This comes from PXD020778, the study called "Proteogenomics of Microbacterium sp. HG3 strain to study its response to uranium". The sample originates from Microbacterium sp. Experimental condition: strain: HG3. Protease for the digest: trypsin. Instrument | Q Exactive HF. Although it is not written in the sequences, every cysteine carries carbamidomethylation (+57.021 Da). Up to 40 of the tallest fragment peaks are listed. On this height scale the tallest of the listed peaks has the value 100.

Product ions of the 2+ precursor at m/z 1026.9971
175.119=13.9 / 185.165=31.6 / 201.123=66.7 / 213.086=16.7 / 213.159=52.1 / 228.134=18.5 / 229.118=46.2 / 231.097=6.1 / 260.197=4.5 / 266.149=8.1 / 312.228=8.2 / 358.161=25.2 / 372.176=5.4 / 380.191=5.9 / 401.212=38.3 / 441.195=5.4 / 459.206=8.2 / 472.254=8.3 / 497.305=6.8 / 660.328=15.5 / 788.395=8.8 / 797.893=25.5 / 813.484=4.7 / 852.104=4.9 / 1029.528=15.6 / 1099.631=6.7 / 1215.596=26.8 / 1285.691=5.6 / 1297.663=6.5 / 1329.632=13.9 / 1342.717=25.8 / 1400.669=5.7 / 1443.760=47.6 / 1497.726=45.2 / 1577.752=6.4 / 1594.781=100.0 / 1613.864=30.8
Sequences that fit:
1. DIETPPANGEQLQSTAPER - very strong
Elemental formula: C85H137N25O34
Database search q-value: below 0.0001
Neutral mass: 2051.980 Da
Order not shown by the fragments: D1-I2, G9-E10, Q11-L12, S14-T15, P17-E18
Marked peaks: 175.119 = y1, 201.123 = a2, 213.086 = int ET-H2O, 229.118 = b2, 231.097 = int ET, 266.149 = int PPA, 358.161 = b3, 380.191 = int PPAN, 401.212 = y3, 441.195 = b4-H2O, 459.206 = b4, 472.254 = y4, 660.328 = y6, 788.395 = y7, 797.893 = y15^2, 1029.528 = y9, 1215.596 = y11, 1329.632 = y12, 1400.669 = y13, 1497.726 = y14, 1577.752 = y15-NH3, 1594.781 = y15
Likely interfering peptide: VIVQGITGGEGTKHTALMLK (2+), giving 213.159 = b2, 260.197 = y2, 312.228 = b3, 497.305 = b5, 1099.631 = y10, 1285.691 = y12, 1342.717 = y13, 1443.760 = y14, 1613.864 = y16